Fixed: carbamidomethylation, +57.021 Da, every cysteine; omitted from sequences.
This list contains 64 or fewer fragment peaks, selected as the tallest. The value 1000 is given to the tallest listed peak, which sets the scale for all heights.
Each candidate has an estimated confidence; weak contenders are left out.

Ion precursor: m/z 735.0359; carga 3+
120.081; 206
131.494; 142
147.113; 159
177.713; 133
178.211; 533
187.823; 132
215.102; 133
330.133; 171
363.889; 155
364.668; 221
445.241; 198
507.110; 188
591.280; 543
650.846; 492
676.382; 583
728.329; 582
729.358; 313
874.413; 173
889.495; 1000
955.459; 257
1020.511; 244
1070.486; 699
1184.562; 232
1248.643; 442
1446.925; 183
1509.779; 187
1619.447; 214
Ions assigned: 120.081 (imm(F)), 364.668 (y6++), 445.241 (b8++), 591.280 (y5), 676.382 (b6), 728.329 (y6), 729.358 (parent-NH3+++), 889.495 (b8), 955.459 (y8), 1020.511 (b9), 1070.486 (y9), 1248.643 (b11)
Peptide: RITSAFVNMLDNLHAEESR (fairly confident)
Formula: C93H151N29O31S
Monoisotopic mass: 2202.0852 Da
Precursor mass error: +0.3 ppm
Intensity explained: 62%
Bonds covered: 7 of 18
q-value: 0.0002
Organism: Trichoplusia ni

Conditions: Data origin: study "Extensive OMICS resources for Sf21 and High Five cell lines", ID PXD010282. Organisms in this study: Spodoptera frugiperda and Trichoplusia ni. Recorded for this sample: strain: High Five; material: cells; extract: tryptic peptides, high pH reversed-phase prefractionated; method: MaxQuant Andromeda peak list, HCD FTMS. The protease used was trypsin. Processing: isotope clusters collapsed and converted to charge 1; other peaks left as measured.